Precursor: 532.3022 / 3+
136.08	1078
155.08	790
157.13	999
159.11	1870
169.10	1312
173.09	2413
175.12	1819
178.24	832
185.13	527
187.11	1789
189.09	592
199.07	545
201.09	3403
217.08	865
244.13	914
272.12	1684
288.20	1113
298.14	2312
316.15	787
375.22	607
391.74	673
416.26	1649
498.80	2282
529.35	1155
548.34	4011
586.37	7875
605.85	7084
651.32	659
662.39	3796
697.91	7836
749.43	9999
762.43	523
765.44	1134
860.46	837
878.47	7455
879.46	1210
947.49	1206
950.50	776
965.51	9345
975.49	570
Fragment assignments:
mz,ion
175.12,y1
391.74,y7++
498.80,y9++
548.34,y10++
605.85,y11++
662.39,y12++
697.91,y13++
762.43,y14++
201.09,b2
272.12,b3
765.44,y7-NH3
173.09,a2
244.13,a3
Interpretation: AEALDVTLPGRPVTR
Confidence: high, 99%
Modified residues: none; Monoisotopic mass: 1593.8839 Da; Cleavages seen: 8 of 14; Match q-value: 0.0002; Order not fixed by the main ion series: T7-L8, P9-T14
Apparently also in the isolation window: VSEYGLQLR/2 at m/z 532.79, with b2 187.11, y2 288.20, b3 316.15, y3 416.26, y4 529.35, y5 586.37, y6 749.43, y7 878.47, y8 965.51

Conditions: The specimen is from Moorella thermoacetica ATCC 39073. The sample: strain: ATCC 39073. Enzyme: trypsin. Which instrument and fragmentation? Orbitrap Fusion Lumos and HCD.